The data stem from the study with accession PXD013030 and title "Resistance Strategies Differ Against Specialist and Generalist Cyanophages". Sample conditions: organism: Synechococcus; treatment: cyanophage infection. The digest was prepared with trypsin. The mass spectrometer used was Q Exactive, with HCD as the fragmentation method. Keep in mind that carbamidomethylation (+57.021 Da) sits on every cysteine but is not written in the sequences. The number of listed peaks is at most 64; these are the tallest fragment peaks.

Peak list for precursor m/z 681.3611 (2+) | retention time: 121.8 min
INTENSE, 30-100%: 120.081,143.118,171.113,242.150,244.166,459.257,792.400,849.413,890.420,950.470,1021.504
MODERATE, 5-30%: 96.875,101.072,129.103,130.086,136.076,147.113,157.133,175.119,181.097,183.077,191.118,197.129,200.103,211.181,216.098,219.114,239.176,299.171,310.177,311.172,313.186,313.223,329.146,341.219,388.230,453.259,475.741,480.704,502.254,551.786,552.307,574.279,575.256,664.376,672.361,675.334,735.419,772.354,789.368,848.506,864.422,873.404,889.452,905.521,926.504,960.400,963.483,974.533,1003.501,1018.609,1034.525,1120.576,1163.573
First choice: GLAVATGPGGFTGTR - very high
Formula: C59H96N18O19 | Calculated mass: 1360.7099 Da | Mass error: -1.7 ppm | Intensity explained: 43% | Cleavages seen: 6 of 14 | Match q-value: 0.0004 | Measured neutral mass: 1360.708 Da | Order not shown by the fragments: G1-L2, T6-G7, P8-T14
Matched peaks:
F immonium 120.081
a2 143.118
b2 171.113
y1 175.119
b3 242.150
a4 313.223
b4 341.219
y10^2+ 475.741
y11-18^2+ 502.254
y12-18^2+ 551.786
prec-18^2+ 672.361
y8 792.400
y10 950.470
y11-18 1003.501
y11 1021.504
y12 1120.576